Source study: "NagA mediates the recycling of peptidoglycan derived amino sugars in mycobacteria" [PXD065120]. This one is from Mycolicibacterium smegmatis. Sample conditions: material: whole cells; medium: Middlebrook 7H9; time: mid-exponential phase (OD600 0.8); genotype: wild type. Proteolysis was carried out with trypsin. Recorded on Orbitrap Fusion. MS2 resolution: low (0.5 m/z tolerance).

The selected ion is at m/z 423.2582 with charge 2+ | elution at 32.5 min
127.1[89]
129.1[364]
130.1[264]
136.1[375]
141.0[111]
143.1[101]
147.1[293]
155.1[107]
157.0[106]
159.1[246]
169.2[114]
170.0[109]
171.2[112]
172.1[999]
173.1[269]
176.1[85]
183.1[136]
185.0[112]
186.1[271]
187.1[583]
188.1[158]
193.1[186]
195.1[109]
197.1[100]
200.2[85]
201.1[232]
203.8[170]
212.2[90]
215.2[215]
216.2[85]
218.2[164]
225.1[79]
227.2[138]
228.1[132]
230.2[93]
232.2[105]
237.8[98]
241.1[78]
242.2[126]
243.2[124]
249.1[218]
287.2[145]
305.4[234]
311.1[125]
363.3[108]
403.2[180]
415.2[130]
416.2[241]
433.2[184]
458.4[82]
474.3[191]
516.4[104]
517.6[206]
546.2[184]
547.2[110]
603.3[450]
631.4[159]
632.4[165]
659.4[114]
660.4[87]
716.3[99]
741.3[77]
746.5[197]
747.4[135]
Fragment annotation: 129.1 (y1-H2O), 147.1 (y1), 159.1 (a2), 169.2 (b2-H2O), 187.1 (b2), 230.2 (y2-H2O), 287.2 (y3-H2O), 416.2 (y4-NH3), 433.2 (y4), 546.2 (y5), 659.4 (y6), 746.5 (y7)
Peptide: VSLLQGTK, secure
Modifications: none; Chemical formula: C37H68N10O12; Mass error: +0.0 ppm; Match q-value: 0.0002; Protein match: FAD dependent oxidoreductase (MSMEI_0621, I7FWQ6); Taxon: Mycolicibacterium smegmatis; Neutral mass: 844.502 Da